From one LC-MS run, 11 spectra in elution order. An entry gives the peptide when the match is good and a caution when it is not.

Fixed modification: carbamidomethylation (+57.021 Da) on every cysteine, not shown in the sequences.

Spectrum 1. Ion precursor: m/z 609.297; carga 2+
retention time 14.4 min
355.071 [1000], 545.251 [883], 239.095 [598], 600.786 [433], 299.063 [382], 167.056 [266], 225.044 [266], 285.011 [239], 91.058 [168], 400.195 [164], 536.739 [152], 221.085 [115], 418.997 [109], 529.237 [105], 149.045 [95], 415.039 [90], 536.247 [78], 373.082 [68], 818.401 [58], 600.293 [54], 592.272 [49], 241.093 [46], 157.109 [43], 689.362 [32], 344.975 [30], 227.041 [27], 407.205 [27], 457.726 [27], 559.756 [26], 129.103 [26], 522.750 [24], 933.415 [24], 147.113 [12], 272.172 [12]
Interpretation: RQDEQREEK
Confidence: 0.99
Measured neutral mass: 1216.579 Da | Order not fixed by the main ion series: R1-D3, Q5-R6
Peak annotations:
m/z 129.103: y1-H2O
m/z 147.113: y1
m/z 400.195: b3
m/z 407.205: b6^2+
m/z 529.237: b4
m/z 536.247: b8^2+
m/z 600.293: precursor-H2O^2+
m/z 600.786: precursor-NH3^2+
m/z 689.362: y5
m/z 818.401: y6

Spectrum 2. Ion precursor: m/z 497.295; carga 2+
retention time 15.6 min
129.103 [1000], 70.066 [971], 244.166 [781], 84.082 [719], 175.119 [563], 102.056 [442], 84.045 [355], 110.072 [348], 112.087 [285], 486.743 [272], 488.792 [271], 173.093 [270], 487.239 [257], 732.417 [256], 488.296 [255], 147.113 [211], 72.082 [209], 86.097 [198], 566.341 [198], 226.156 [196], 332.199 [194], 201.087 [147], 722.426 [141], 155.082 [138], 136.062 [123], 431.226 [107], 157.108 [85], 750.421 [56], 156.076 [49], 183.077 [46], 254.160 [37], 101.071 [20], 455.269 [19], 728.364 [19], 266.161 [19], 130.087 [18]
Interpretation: RPSPKPSPK
Confidence: 0.90
Measured neutral mass: 992.575 Da | Order not fixed by the main ion series: R1-P2, S3-K5
Peak annotations:
m/z 70.066: imm P
m/z 84.082: imm K-NH3
m/z 112.087: imm R-NH3
m/z 129.103: y1-H2O
m/z 130.087: y1-NH3
m/z 147.113: y1
m/z 226.156: y2-H2O
m/z 244.166: y2
m/z 254.160: b2
m/z 332.199: b6^2+
m/z 488.296: precursor-H2O^2+
m/z 566.341: b5
m/z 722.426: y7-H2O
m/z 732.417: b7-H2O
m/z 750.421: b7

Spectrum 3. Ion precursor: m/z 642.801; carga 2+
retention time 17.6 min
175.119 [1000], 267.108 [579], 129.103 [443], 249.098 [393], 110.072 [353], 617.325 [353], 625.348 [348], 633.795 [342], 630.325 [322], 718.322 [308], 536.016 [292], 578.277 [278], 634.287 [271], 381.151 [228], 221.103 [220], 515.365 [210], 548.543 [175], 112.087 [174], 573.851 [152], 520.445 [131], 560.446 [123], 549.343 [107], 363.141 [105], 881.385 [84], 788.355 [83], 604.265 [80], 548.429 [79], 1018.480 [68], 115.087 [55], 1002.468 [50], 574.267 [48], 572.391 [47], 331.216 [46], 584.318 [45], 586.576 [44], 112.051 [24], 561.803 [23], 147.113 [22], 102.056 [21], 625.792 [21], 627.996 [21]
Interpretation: EHNVSEEERR
Confidence: 0.80
Lower-ranked matches: another sequence or form - 0.20
Measured neutral mass: 1283.587 Da
Peak annotations:
m/z 102.056: a1
m/z 110.072: imm H
m/z 112.087: imm R-NH3
m/z 175.119: y1
m/z 249.098: b2-H2O
m/z 267.108: b2
m/z 331.216: y2
m/z 363.141: b3-H2O
m/z 381.151: b3
m/z 578.277: y9^2+
m/z 633.795: precursor-H2O^2+
m/z 634.287: precursor-NH3^2+
m/z 788.355: y6-NH3
m/z 1018.480: y8

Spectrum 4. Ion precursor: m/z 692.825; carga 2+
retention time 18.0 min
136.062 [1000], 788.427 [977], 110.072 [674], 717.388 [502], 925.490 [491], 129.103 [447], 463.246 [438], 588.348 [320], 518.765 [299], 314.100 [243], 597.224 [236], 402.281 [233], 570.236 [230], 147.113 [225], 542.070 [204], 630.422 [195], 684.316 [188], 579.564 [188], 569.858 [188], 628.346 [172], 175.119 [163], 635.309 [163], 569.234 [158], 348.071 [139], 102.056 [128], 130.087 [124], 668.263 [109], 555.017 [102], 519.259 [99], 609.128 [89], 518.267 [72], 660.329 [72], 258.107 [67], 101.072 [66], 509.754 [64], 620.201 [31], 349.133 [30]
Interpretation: DSEQHAEADRVK
Confidence: 0.99
Measured neutral mass: 1383.635 Da | Order not fixed by the main ion series: S2-Q4, A8-D9
Peak annotations:
m/z 101.072: imm Q
m/z 102.056: imm E
m/z 110.072: imm H
m/z 129.103: y1-H2O
m/z 130.087: y1-NH3
m/z 147.113: y1
m/z 258.107: EQ internal
m/z 314.100: b3-H2O
m/z 402.281: y3
m/z 463.246: y8^2+
m/z 518.267: y9-H2O^2+
m/z 518.765: y9-NH3^2+
m/z 569.234: a5
m/z 570.236: b10^2+
m/z 588.348: y5
m/z 597.224: b5
m/z 635.309: y11^2+
m/z 668.263: b6
m/z 684.316: precursor-NH3^2+
m/z 717.388: y6
m/z 788.427: y7
m/z 925.490: y8

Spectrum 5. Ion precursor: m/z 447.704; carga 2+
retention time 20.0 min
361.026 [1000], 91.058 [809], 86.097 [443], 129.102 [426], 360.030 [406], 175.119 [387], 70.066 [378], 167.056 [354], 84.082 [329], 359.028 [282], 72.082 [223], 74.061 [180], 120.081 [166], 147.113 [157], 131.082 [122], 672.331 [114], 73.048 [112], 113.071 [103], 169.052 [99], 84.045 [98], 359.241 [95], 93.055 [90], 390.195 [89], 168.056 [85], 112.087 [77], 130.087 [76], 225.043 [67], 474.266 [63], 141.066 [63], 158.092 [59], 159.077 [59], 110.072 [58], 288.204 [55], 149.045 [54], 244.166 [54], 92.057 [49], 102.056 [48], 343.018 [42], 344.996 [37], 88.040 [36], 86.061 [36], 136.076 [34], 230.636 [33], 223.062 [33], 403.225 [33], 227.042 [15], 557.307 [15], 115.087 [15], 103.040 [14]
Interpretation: GTDM[Oxidation]DALR
Confidence: 0.80
Lower-ranked matches: another sequence or form - 0.20
Measured neutral mass: 893.393 Da
Peak annotations:
m/z 74.061: imm T
m/z 86.097: imm L/I
m/z 88.040: imm D
m/z 112.087: imm R-NH3
m/z 131.082: a2
m/z 141.066: b2-H2O
m/z 158.092: y1-NH3
m/z 159.077: b2
m/z 175.119: y1
m/z 288.204: y2
m/z 359.241: y3
m/z 474.266: y4
m/z 557.307: y5-CH4SO
m/z 672.331: y6-CH4SO

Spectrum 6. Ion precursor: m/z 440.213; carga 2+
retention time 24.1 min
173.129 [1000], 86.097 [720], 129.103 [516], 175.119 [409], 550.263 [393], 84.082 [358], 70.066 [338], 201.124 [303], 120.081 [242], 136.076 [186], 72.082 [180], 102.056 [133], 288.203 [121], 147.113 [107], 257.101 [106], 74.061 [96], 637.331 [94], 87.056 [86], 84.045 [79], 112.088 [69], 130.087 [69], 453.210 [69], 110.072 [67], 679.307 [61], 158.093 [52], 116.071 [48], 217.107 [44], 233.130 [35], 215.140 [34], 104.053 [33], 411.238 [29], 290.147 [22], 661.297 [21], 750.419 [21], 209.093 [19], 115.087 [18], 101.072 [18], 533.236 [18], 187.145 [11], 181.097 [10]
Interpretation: SLEPYDR
Confidence: 0.95
Measured neutral mass: 878.411 Da | Order not fixed by the main ion series: S1-L2
Peak annotations:
m/z 70.066: imm P
m/z 84.045: imm E-H2O
m/z 86.097: imm L/I
m/z 102.056: imm E
m/z 112.088: imm R-NH3
m/z 136.076: imm Y
m/z 158.093: y1-NH3
m/z 173.129: a2
m/z 175.119: y1
m/z 201.124: b2
m/z 290.147: y2
m/z 453.210: y3
m/z 533.236: y4-NH3
m/z 550.263: y4
m/z 661.297: y5-H2O
m/z 679.307: y5

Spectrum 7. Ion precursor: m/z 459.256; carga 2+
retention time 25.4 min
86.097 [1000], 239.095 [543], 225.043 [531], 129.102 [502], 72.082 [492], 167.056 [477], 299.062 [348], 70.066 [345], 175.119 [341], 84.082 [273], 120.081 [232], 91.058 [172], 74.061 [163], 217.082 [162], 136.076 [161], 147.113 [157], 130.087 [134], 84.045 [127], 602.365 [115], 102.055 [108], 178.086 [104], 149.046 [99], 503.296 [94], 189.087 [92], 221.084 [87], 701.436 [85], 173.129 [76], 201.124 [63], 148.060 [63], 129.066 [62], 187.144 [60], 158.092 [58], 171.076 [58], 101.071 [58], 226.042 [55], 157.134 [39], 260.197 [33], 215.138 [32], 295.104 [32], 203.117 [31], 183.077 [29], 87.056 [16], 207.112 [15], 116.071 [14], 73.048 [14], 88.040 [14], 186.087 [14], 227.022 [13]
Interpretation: TDVVNTLR
Confidence: 0.65
Lower-ranked matches: another sequence or form - 0.35
Measured neutral mass: 916.497 Da
Peak annotations:
m/z 72.082: imm V
m/z 74.061: a1
m/z 86.097: imm L/I
m/z 87.056: imm N
m/z 88.040: imm D
m/z 158.092: y1-NH3
m/z 175.119: y1
m/z 189.087: a2
m/z 217.082: b2
m/z 503.296: y4
m/z 602.365: y5
m/z 701.436: y6

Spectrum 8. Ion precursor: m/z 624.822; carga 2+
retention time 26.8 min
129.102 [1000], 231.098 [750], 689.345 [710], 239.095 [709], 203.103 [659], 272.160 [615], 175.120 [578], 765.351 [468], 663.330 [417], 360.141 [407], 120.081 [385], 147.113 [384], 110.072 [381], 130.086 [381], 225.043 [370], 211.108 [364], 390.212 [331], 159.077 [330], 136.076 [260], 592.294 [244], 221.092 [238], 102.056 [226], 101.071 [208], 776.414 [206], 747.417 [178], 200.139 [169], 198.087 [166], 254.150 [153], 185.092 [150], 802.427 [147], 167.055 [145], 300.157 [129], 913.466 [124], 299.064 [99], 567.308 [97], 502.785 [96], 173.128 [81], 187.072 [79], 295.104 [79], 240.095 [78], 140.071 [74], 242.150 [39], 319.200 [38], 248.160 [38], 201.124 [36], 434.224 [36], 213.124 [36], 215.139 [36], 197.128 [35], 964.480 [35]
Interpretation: TEELLASADATK
Confidence: 0.95
Measured neutral mass: 1247.629 Da | Order not fixed by the main ion series: T1-E2, S7-A8
Peak annotations:
m/z 102.056: imm E
m/z 129.102: y1-H2O
m/z 130.086: y1-NH3
m/z 147.113: y1
m/z 203.103: a2
m/z 231.098: b2
m/z 248.160: y2
m/z 254.150: LAS-H2O internal
m/z 272.160: LAS internal
m/z 319.200: y3
m/z 360.141: b3
m/z 434.224: y4
m/z 592.294: y6
m/z 663.330: y7
m/z 776.414: y8

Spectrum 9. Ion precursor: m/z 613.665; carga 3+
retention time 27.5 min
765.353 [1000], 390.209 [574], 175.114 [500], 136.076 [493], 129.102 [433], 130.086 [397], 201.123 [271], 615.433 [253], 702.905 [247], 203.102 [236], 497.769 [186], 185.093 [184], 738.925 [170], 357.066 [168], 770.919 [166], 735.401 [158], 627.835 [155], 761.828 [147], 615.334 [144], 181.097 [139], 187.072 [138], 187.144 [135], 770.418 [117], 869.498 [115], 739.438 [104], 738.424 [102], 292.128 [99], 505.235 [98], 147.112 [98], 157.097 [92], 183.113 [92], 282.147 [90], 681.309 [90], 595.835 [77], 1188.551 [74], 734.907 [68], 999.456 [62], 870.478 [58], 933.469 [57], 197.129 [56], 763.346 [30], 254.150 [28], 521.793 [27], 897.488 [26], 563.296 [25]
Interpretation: EGLATLPDRM[Oxidation]PPRIEK
Confidence: 0.90
Measured neutral mass: 1837.973 Da | Order not fixed by the main ion series: E1-G2, T5-L6, P7-D8, R9-M10, P11-E15
Peak annotations:
m/z 129.102: y1-H2O
m/z 130.086: y1-NH3
m/z 147.112: y1
m/z 187.072: b2
m/z 282.147: b3-H2O
m/z 521.793: y8^2+
m/z 595.835: y10-CH4SO^2+
m/z 627.835: y10^2+
m/z 702.905: y12-CH4SO^2+
m/z 734.907: y12^2+
m/z 738.424: y13-CH4SO^2+
m/z 738.925: y13-CH4SO^2+ M+1
m/z 739.438: y6
m/z 770.418: y13^2+
m/z 770.919: y13^2+ M+1

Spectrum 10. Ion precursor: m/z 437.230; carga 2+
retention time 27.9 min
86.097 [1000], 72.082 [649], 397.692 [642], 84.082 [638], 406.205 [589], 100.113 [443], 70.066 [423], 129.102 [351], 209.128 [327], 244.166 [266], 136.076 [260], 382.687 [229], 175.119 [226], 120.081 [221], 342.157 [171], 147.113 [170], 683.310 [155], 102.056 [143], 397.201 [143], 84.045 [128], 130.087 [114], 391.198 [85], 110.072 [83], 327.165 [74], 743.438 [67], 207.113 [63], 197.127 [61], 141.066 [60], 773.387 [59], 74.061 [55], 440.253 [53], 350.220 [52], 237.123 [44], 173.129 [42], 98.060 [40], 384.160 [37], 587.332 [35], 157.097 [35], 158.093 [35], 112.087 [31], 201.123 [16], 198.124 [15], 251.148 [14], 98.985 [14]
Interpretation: not identified
Measured neutral mass: 872.445 Da

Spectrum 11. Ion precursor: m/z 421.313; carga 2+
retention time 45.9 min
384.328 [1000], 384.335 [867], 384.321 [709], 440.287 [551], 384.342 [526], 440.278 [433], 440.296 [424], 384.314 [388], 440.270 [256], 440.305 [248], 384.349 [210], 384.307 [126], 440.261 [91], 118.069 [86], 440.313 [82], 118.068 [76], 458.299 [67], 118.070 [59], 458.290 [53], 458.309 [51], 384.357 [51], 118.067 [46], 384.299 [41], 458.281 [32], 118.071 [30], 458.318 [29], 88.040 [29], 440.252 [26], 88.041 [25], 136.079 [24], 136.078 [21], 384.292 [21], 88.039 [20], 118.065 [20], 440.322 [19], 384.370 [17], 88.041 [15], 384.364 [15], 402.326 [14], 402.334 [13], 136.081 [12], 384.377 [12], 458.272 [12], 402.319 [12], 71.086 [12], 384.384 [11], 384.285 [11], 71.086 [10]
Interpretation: unidentified
Measured neutral mass: 840.611 Da

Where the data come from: The sample under study is from Leishmania mexicana MHOM/GT/2001/U1103. The study defines the protein composition of the Leishmania mexicana promastigote flagellum. Promastigotes were deflagellated by calcium shock and mechanical shearing; isolated flagella and deflagellated cell bodies were each split into detergent-soluble and detergent-insoluble fractions, and the four fractions were compared by label-free spectral index quantitation (SINQ) to find proteins enriched in each. Conditions of this sample: run type: fraction series; time: promastigote stage; material: deflagellated cell bodies; extract: detergent-soluble (1% octylglucoside supernatant); fraction: gel slice 3. Enzyme: trypsin. Source instrument: Q Exactive.